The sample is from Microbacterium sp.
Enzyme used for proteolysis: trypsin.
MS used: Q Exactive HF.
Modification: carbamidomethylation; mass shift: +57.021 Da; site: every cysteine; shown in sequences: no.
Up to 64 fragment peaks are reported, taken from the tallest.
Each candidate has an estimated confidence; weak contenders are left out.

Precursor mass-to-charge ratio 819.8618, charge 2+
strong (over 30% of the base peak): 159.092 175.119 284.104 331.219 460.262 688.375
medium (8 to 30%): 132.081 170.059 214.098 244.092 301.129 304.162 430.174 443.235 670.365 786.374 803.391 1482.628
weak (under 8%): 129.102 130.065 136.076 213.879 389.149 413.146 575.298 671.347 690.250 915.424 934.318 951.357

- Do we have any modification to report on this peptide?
  Modifications to report: none.

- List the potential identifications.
  WNENYEDIDERR 0.99

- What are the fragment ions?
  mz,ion
159.09,imm. W
175.12,y1
460.26,y3
331.22,y2
284.10,b2-NH3
688.38,y5
301.13,b2
670.37,y5-H2O
244.09,internal-NE
803.39,y6
786.37,y6-NH3
430.17,b3
443.24,y3-NH3
915.42,y7-NH3
671.35,y5-NH3
413.15,b3-NH3
934.32,b7-NH3
136.08,imm. Y
690.25,b5-NH3
951.36,b7
575.30,y4

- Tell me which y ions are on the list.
  y1, y2, y3, y4, y5 and y6.

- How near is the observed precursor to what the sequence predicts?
  The calculated m/z comes out at 819.8608, for an error of +1.2 ppm.

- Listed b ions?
  b2, b3 and b7.

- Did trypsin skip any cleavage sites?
  Missed sites: 1, after R11.